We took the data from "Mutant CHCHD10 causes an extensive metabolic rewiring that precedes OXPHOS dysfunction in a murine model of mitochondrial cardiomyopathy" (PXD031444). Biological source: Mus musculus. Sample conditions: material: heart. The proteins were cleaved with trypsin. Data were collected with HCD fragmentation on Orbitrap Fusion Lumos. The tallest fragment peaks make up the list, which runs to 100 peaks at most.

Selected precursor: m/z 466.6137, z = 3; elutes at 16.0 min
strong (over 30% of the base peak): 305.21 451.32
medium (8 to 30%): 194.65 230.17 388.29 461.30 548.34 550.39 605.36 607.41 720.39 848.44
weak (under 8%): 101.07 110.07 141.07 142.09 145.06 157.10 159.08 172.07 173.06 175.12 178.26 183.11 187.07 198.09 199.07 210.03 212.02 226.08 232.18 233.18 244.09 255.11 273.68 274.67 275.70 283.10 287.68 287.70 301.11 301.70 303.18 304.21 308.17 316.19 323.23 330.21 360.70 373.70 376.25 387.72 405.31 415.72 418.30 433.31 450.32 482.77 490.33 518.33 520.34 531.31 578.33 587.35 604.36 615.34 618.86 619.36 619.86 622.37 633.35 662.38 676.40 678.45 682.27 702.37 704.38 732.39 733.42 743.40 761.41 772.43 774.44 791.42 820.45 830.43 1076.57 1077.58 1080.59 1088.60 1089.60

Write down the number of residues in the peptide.
It contains 8 residues.

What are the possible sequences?
DK(tmtpro)GDAGVK(tmtpro) - 0.98

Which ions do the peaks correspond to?
145.06 → GD-CO internal
157.10 → GV internal
159.08 → DA-CO internal
173.06 → GD internal
187.07 → DA internal
244.09 → GDA internal
274.67 → b_2^2
275.70 → y_2^2
301.11 → GDAG internal
303.18 → b_3^2
304.21 → y_3^2
305.21 → cleaved tag
360.70 → b_4^2
415.72 → b_6-H2O^2
433.31 → y_1-H2O
451.32 → y_1
490.33 → K(tmtpro)G internal
520.34 → a_2
531.31 → b_2-NH3
548.34 → b_2
550.39 → y_2
587.35 → b_3-H2O
605.36 → b_3
607.41 → y_3
676.40 → K(tmtpro)GDA internal
678.45 → y_4
702.37 → b_4-H2O
720.39 → b_4
791.42 → b_5
820.45 → a_6
830.43 → b_6-H2O
848.44 → b_6

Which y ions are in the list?
y1, y2, y3 and y4.

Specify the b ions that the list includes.
b2, b3, b4, b5 and b6.